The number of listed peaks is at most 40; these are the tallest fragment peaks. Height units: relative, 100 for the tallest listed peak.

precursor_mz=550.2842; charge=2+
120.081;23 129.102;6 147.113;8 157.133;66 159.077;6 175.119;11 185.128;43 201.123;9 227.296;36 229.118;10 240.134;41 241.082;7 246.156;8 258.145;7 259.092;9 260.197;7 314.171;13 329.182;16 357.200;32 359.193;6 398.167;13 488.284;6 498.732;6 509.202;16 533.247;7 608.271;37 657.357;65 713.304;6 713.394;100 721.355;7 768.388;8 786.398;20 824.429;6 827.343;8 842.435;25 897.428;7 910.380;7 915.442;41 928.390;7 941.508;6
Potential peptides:
* ALEEPANDIK - near certain, 99%
Modifications: none | Chemical formula: C47H78N12O18 | Calculated mass: 1098.5557 Da | Intensity explained: 41% | Bonds covered: 5 of 9
Peak labels: a2 (157.133), y6 (657.357), b2 (185.128), y8 (915.442), y7 (786.398), y6^2+ (329.182), int. PAND (398.167), b3 (314.171), y7-H2O (768.388), y1 (147.113), y2 (260.197), y8-H2O (897.428), y1-H2O (129.102)
Another precursor seems to contribute: GTVEPQLEAR/2 at m/z 550.29, with b2 (159.077), y1 (175.119), y2 (246.156), b3 (258.145), y4 (488.284), y6 (713.394), y7 (842.435), y8 (941.508)

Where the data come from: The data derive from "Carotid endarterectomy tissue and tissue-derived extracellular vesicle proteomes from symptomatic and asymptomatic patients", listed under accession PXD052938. The sample under study is from Homo sapiens. The proteins were cleaved with trypsin. Instrument: Orbitrap Exploris 480 (fragmentation by HCD).